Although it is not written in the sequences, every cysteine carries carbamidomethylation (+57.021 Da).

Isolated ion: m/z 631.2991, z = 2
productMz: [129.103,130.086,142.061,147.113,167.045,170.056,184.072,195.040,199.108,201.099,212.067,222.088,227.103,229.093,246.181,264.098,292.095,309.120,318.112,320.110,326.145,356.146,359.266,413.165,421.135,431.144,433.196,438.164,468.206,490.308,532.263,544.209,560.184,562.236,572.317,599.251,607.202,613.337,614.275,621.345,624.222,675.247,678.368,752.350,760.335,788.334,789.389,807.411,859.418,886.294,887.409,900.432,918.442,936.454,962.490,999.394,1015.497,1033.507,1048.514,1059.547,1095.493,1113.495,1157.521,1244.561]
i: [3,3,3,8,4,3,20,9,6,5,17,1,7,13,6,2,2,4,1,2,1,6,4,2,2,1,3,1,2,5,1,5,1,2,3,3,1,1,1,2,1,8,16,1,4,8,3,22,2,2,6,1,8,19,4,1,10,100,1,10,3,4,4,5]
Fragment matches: y9 1033.507; y7 807.411; y8 936.454; b2-NH3 212.067; y6 678.368; b2 229.093; y9-H2O 1015.497; int(PEEGMM) 675.247; y8-H2O 918.442; y1 147.113; int(PE) 227.103; y2 246.181; int(PEE) 356.146; int(PE-CO) 199.108; int(PEEGM) 544.209; a2 201.099; y4 490.308; y3 359.266; b3-NH3 309.120; y1-H2O 129.103; y1-NH3 130.086; int(GMML) 433.196; int(PEEG) 413.165; int(GMM) 320.110; y5 621.345; b4-NH3 438.164; b9-NH3 999.394; b6-NH3 624.222; b3 326.145; int(EGM) 318.112
Candidate: NNPEEGMMLVK
Match confidence: 99%
Chemical formula: C52H88N14O18S2 | Theoretical neutral mass: 1260.5842 Da | Bonds covered: 9 of 10 | Precursor neutral mass: 1260.584 Da

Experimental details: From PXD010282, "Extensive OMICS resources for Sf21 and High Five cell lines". The study covers Spodoptera frugiperda and Trichoplusia ni. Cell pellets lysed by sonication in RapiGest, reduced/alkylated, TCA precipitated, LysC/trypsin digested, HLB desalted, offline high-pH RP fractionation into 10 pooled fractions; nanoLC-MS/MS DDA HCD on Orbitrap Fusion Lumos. Sample conditions: strain: High Five; material: cells; extract: tryptic peptides, high pH reversed-phase prefractionated; method: MaxQuant Andromeda peak list, HCD FTMS. Peptides were produced with trypsin as the protease. These are deconvoluted peaks, so an ion of higher charge, the precursor included, can appear at its 1+ m/z.